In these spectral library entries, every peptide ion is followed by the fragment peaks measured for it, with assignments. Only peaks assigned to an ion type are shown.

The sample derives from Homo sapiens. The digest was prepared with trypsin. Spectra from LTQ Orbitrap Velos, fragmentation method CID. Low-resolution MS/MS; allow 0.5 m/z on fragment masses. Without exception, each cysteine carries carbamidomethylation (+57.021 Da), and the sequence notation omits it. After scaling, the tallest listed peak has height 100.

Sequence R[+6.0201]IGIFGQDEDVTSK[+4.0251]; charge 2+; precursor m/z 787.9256
446.27(24) "b4"
593.28(12) "b5"
650.39(12) "b6"
682.38(23) "y6"
750.44(19) "a7"
761.44(25) "b7-NH3"
893.43(62) "b8"
894.52(23) "b8 M+1"
1022.49(18) "b9"
1120.53(12) "b10-NH3"
1137.47(100) "b10"
1138.47(56) "b10 M+1"
1236.54(37) "b11"
1237.62(16) "b11 M+1"
1319.69(14) "b12-H2O"
1337.67(15) "b12"
1338.68(14) "b12 M+1"
Match probability: 0.99

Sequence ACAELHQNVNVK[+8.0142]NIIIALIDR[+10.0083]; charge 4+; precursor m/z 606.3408
413.24(28) "y3"
512.39(16) "b9++"
526.18(47) "y4"
633.35(31) "b17+++"
670.99(52) "b18+++"
710.40(52) "y6"
711.34(27) "y6 M+1"
731.19(100) "y19+++"
744.01(14) "b13++"
750.40(15) "y13++"
800.46(58) "b14++"
857.05(59) "b15++"
913.63(31) "b16++"
949.13(19) "b17++"
1236.53(9) "b11"
Match probability: 0.99

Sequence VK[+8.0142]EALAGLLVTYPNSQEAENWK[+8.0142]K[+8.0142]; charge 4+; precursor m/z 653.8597
570.65(8) "y14+++"
602.27(9) "b6-H2O or y15-H2O+++"
673.95(51) "y11++"
677.36(5) "b7"
755.20(27) "y12++"
790.42(15) "b8"
806.04(100) "y13++"
855.57(56) "y14++"
903.58(12) "b9"
904.51(6) "b9 M+1"
911.99(10) "y15++ or b17++"
Match probability: 0.99

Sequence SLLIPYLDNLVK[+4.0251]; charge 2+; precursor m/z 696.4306
201.18(2) "b2"
314.29(22) "b3"
399.41(7) "a4"
409.31(1) "b4-H2O"
427.34(12) "b4"
428.28(1) "b4 M+1"
483.29(12) "y8++"
539.69(5) "y9++"
592.34(2) "y5"
868.57(3) "y7"
965.52(100) "y8"
966.53(42) "y8 M+1"
1078.61(5) "y9"
1079.68(4) "y9 M+1"
1191.59(2) "y10"
1241.66(1) "b11"
1242.72(1) "b11 M+1"
Match probability: 0.99

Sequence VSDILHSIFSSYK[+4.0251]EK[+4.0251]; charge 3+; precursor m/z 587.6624
284.17(5) "b3-H2O"
608.52(12) "y10-H2O++"
617.56(8) "y10++"
662.47(5) "y5"
673.68(17) "y11++"
730.19(11) "y12++"
749.43(13) "y6"
750.57(5) "y6 M+1"
778.97(16) "y13-H2O++"
787.99(100) "y13++"
806.16(7) "b14++"
822.38(11) "y14-H2O++"
831.29(64) "y14++"
865.48(4) "b8"
896.52(10) "y7"
Match probability: 0.99